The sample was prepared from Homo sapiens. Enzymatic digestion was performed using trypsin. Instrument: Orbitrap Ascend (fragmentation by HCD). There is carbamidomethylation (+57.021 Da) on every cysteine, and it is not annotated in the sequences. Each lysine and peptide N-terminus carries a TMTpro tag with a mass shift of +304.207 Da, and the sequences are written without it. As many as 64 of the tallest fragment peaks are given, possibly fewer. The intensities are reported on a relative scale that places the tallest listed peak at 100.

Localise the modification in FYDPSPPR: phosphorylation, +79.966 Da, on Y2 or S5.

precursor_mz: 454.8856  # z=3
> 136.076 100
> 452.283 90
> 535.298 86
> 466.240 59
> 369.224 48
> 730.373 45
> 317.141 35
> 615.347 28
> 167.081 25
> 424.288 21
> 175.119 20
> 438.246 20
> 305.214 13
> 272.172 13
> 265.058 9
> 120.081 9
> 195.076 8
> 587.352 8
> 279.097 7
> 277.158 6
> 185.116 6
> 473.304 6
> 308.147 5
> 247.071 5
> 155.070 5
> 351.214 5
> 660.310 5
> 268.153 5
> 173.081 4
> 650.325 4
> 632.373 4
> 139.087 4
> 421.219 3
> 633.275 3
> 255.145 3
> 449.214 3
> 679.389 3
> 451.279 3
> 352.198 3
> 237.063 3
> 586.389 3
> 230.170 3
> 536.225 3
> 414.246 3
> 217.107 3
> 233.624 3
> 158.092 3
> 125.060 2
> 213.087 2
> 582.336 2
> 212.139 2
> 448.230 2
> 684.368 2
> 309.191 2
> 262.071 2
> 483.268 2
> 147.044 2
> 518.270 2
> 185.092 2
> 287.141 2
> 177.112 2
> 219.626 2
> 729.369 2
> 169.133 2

The position is S5, as in FYDPS[Phospho]PPR. S5 fits y5^2 at 317.141, b2 at 615.347 and b3 at 730.373; the alternative, Y2, fails to.

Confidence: 0.99
Assignments: 175.119: y1 | 272.172: y2 | 369.224: y3 | 185.116: y3^2 | 536.225: y4 | 633.275: y5 | 317.141: y5^2 | 452.283: b1 | 615.347: b2 | 730.373: b3 | 158.092: y1-NH3 | 255.145: y2-NH3 | 351.214: y3-H2O | 352.198: y3-NH3 | 438.246: y4-H3PO4 | 219.626: y4-H3PO4^2 | 535.298: y5-H3PO4 | 268.153: y5-H3PO4^2 | 650.325: y6-H3PO4 | 424.288: a1 | 587.352: a2 | 449.214: precursor-NH3^3 | 185.092: internal DP-CO | 213.087: internal DP | 237.063: internal PS[Phospho]-CO | 265.058: internal PS[Phospho] | 279.097: internal YD | 120.081: Imm-F | 136.076: Imm-Y | 305.214: whole tag